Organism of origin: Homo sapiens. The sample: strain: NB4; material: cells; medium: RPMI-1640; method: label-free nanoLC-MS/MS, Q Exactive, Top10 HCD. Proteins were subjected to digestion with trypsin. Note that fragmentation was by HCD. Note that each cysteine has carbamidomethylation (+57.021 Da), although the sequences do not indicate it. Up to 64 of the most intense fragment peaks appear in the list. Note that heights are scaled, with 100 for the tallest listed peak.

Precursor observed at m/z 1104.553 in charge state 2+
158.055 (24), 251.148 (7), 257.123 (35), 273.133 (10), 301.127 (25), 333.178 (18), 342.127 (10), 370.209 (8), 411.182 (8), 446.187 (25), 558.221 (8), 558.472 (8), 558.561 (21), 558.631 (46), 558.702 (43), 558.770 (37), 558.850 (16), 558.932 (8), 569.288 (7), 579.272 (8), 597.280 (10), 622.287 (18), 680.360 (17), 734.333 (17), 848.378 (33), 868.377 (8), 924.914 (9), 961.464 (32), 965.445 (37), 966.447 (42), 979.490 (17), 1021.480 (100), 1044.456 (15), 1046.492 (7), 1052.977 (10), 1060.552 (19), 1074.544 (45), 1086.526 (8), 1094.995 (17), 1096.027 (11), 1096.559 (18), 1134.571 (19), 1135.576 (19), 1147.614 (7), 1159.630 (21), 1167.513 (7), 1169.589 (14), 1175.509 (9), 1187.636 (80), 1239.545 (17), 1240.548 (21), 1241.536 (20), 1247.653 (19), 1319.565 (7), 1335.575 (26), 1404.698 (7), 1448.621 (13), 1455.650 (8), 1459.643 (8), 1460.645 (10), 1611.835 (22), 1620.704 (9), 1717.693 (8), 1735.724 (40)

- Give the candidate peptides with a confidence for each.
  IHCSVHNIIIPEDFSIADK (99%)

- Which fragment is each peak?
  333.178 = y3, 680.360 = y6, 1021.480 = y9, 1134.571 = y10, 1247.653 = y11, 1611.835 = y14, 979.490 = y17++, 251.148 = b2, 411.182 = b3, 597.280 = b5, 734.333 = b6, 848.378 = b7, 961.464 = b8, 1074.544 = b9, 1187.636 = b10, 579.272 = b5-H2O, 569.288 = a5, 1096.027 = precursor-NH3++, 342.127 = int PED, 1135.576 = y10 13C

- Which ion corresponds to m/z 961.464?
  m/z 961.464 is due to b8, that is, the first 8 residues (IHCSVHNI), charge 1+.

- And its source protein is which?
  Dimethyladenosine transferase (DIMT1, Q9UNQ2), residues 257 to 275.

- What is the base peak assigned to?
  Peak at m/z 1021.480, assigned y9: the last 9 residues (PEDFSIADK), charge 1+.

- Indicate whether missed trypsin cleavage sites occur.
  Zero.